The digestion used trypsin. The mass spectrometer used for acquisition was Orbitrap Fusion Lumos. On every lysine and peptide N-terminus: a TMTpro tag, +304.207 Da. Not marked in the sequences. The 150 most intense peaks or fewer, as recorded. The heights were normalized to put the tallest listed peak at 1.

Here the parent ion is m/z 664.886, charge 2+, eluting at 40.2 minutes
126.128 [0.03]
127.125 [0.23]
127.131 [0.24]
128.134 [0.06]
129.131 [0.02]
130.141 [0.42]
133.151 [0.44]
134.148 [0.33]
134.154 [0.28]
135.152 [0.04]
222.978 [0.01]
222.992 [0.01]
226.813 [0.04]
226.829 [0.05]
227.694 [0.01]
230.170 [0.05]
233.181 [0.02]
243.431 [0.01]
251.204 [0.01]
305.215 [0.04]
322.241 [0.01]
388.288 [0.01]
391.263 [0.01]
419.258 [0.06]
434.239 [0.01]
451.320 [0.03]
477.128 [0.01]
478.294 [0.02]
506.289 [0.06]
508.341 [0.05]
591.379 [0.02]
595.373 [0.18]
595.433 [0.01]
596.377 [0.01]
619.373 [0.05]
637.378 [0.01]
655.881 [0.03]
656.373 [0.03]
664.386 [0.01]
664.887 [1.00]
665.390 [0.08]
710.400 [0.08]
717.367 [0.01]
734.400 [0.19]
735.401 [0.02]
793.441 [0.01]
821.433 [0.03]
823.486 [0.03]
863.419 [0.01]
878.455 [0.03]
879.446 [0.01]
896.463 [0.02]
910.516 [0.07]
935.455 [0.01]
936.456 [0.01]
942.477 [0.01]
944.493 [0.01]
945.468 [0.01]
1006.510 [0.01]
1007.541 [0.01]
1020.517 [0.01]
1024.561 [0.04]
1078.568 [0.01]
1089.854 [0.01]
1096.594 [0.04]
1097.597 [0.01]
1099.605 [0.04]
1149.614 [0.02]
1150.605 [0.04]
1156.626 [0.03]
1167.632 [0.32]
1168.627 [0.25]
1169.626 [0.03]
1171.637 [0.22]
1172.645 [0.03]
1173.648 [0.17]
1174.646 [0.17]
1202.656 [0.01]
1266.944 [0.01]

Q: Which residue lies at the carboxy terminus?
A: Lysine (K).

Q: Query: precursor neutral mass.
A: By the relation M = (m/z − 1.00728) × 2, M is 1327.757 Da.

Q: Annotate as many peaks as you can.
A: 451.320 y1+, 508.341 y2+, 595.373 y3+, 710.400 y4+, 823.486 y5+, 910.516 y6+, 419.258 b1+, 506.289 b2+, 619.373 b3+, 734.400 b4+, 821.433 b5+, 878.455 b6+, 717.367 b4-NH3+, 391.263 a1+, 478.294 a2+, 591.379 a3+, 793.441 a5+, 655.881 prec-H2O++, 656.373 prec-NH3++, 664.887 prec++, 305.215 cleaved tag, 126.128 tag reporter, 127.125 tag reporter, 127.131 tag reporter, 128.134 tag reporter, 129.131 tag reporter, 130.141 tag reporter, 133.151 tag reporter, 134.148 tag reporter, 134.154 tag reporter, 135.152 tag reporter, 596.377 y3+ isotope, 665.390 prec++ isotope, 735.401 b4+ isotope

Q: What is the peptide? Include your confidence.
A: NSLDSGK, probability 99%

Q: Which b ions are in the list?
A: b1, b2, b3, b4, b5 and b6.